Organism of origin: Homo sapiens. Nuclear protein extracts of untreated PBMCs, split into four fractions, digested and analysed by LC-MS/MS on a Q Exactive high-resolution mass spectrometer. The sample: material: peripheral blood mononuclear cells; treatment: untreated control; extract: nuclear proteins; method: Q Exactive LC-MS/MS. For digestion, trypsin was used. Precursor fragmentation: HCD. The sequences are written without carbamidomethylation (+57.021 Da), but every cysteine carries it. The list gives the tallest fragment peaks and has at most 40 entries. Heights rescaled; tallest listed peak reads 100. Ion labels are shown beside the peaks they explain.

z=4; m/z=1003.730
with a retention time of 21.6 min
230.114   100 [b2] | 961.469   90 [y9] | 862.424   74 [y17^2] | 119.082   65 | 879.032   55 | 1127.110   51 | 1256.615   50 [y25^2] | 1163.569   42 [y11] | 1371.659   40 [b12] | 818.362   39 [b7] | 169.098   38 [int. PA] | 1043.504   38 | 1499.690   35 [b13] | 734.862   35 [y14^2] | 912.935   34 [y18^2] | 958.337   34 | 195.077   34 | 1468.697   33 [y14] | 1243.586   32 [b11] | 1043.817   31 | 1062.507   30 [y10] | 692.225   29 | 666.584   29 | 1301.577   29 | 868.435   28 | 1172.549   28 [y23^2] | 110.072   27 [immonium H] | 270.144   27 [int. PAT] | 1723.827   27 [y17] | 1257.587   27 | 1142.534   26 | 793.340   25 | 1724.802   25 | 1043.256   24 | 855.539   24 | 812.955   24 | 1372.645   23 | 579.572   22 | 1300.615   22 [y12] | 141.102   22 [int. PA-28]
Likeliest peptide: TQSEESRPQSLQQPATSTTETPASPAHTTPQTQSTSGR isolated at M+1 [good, 90%]
Formula: C162H264N52O67
Matched intensity: 56%
Backbone bonds with an ion: 13 of 37
Protein: Cyclic AMP-dependent transcription factor ATF-2 (ATF2, P15336)
Species: Homo sapiens
Neutral mass: 4010.891 Da (M+1 peak)
Stretches of unproven order: T1-Q2, S3-R7, P8-L11, P14-A15, T16-E20, P22-S24, P25-A26, P30-R38